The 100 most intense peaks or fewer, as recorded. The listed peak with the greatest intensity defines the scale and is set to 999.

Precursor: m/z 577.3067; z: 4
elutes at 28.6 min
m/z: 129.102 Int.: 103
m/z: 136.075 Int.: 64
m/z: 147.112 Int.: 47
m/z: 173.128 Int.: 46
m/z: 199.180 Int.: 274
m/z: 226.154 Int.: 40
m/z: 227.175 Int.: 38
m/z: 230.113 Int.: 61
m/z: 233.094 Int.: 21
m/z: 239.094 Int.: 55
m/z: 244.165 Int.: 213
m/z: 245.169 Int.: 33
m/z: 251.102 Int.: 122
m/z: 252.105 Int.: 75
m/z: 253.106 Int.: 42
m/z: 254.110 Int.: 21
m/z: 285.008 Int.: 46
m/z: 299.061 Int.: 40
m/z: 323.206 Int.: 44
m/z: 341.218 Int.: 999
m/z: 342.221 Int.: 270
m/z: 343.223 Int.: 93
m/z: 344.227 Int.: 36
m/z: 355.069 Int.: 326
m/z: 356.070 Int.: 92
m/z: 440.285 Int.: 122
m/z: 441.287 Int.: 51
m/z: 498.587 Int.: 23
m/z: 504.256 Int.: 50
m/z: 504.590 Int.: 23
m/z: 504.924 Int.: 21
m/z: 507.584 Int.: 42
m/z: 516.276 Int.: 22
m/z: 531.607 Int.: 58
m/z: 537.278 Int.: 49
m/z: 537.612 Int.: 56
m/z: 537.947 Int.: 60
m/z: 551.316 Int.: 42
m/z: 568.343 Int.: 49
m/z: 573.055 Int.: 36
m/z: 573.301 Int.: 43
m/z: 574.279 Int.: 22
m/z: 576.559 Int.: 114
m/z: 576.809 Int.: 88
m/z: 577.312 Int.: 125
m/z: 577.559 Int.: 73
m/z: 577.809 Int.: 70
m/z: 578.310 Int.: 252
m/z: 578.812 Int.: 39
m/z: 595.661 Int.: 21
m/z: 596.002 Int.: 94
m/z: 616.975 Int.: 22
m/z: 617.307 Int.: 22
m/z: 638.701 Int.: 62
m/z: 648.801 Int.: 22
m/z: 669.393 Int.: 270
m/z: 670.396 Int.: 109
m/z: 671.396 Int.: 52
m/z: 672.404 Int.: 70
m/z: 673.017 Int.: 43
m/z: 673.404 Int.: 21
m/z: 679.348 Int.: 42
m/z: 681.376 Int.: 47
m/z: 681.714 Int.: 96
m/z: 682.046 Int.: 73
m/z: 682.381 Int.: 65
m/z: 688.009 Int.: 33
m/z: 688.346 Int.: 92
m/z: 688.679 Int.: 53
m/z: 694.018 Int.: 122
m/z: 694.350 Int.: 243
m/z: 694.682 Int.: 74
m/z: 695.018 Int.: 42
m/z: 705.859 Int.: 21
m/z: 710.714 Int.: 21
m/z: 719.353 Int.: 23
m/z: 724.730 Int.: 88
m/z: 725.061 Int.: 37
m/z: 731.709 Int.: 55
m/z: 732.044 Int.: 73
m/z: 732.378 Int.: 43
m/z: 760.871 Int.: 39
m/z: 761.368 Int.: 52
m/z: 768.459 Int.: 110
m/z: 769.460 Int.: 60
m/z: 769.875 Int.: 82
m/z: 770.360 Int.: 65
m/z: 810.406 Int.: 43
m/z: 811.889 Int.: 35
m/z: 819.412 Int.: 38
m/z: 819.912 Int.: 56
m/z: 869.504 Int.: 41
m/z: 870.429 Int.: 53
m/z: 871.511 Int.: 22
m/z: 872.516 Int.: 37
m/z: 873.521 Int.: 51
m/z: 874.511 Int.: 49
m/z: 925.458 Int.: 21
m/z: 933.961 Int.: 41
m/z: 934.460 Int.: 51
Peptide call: IIKDRM[Oxidation]EEKDYTVTQVPPK
Reliability: confident, 99%
Modifications: oxidation on M6 | Formula: C101H168N26O33S | Calculated monoisotopic mass: 2305.1988 Da
Peak assignments: 147.112 [y1], 244.165 [y2], 341.218 [y3], 440.285 [y4], 568.343 [y5], 669.393 [y6], 768.459 [y7], 869.504 [y8], 694.018 [y17(3+)], 731.709 [y18(3+)], 227.175 [b2], 719.353 [b11(2+)], 769.875 [b12(2+)], 819.412 [b13(2+)], 933.961 [b15(2+)], 688.346 [b17(3+)], 129.102 [y1-H2O], 226.154 [y2-H2O], 323.206 [y3-H2O], 551.316 [y5-NH3], 694.350 [y12-NH3(2+)], 760.871 [b12-H2O(2+)], 761.368 [b12-NH3(2+)], 810.406 [b13-H2O(2+)], 925.458 [b15-NH3(2+)], 199.180 [a2], 573.055 [p-NH3(4+)], 230.113 [int(TQ)], 136.075 [imm. Y], 245.169 [y2 isotope], 342.221 [y3 isotope], 343.223 [y3 2nd isotope], 344.227 [y3 3rd isotope], 441.287 [y4 isotope], 573.301 [p-NH3(4+) isotope], 670.396 [y6 isotope], 671.396 [y6 2nd isotope], 688.679 [b17(3+) isotope], 732.044 [y18(3+) isotope], 732.378 [y18(3+) 2nd isotope], 769.460 [y7 isotope], 819.912 [b13(2+) isotope], 934.460 [b15(2+) isotope]

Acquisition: Sample from Homo sapiens. Enzyme: trypsin. Which fragmentation method? HCD.